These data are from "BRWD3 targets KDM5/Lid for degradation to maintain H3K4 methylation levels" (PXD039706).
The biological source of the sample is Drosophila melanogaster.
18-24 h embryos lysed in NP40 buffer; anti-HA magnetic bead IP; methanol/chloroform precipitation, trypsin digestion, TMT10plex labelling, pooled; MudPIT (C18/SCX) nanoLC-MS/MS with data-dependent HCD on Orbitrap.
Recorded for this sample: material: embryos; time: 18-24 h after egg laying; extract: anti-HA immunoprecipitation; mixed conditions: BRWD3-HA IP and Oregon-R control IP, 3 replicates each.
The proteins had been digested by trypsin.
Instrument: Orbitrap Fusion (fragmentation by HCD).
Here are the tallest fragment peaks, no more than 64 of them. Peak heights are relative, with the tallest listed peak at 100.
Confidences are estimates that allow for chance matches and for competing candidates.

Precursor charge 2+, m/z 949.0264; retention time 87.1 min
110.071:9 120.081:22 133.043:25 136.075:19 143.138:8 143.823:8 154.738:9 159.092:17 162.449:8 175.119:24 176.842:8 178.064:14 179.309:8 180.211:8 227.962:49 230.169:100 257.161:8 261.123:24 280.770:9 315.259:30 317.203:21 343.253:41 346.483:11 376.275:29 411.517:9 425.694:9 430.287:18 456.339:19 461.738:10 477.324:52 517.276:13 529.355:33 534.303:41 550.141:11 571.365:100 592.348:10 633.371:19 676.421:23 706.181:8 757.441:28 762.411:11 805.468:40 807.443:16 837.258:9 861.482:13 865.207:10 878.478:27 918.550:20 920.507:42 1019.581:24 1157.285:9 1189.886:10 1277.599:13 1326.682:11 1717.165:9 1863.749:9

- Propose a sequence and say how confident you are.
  {"[+229.1629]-ILDWYVANTDTK[+229.1629]": "almost certain"}

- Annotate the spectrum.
  230.169 is tag ion, 571.365 is b3, 477.324 is y2, 920.507 is b5, 343.253 is b1, 315.259 is a1, 376.275 is y1, 757.441 is b4, 878.478 is y6, 1019.581 is b6, 456.339 is b2, 136.075 is imm. Y, 159.092 is imm. W, 807.443 is y5, 1326.682 is y9, 592.348 is y3

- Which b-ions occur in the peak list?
  b1, b2, b3, b4, b5 and b6.